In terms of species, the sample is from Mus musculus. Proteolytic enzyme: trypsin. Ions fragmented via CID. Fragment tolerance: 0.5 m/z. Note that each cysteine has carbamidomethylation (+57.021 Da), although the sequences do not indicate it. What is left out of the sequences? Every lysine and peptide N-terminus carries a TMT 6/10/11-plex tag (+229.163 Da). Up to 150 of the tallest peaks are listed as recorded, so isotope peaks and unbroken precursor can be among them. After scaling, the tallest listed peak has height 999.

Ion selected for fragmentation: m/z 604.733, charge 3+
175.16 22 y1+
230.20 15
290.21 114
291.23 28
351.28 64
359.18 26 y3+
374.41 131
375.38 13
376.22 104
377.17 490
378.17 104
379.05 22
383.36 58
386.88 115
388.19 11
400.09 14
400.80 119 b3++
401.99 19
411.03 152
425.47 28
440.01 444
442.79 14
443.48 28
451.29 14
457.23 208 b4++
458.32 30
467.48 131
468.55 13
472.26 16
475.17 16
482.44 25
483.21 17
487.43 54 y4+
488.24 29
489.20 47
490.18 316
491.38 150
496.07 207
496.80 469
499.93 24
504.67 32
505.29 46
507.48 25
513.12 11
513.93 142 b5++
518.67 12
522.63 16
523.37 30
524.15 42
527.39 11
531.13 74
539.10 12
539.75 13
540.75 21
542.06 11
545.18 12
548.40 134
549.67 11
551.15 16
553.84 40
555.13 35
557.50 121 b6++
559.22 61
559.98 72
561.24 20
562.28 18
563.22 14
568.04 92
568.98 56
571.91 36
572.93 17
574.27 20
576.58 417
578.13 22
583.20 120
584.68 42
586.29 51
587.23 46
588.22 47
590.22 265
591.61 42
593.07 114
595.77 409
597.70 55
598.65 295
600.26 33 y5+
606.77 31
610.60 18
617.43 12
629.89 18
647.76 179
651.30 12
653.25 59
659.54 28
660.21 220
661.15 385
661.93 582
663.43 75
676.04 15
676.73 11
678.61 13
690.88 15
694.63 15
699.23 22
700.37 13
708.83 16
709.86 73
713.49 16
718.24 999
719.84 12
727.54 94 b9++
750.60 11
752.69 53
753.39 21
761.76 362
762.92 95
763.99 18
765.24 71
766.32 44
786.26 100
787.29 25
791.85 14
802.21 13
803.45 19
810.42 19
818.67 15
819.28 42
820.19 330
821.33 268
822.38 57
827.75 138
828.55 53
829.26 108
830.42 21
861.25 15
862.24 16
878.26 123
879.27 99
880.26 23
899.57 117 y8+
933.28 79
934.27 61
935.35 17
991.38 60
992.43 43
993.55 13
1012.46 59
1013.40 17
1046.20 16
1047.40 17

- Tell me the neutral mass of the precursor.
  By the relation M = (m/z − 1.00728) × 3, M is 1811.177 Da.

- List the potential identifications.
    KNVLISVLQAIR - 99%

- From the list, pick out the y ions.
  y1, y3, y4, y5 and y8.

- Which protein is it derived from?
  Cytoplasmic FMR1-interacting protein 2 (Cyfip2, Q5SQX6), residues 503 to 514.

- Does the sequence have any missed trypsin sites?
  After K1; 1 in total.

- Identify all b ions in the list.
  b3, b4, b5, b6 and b9.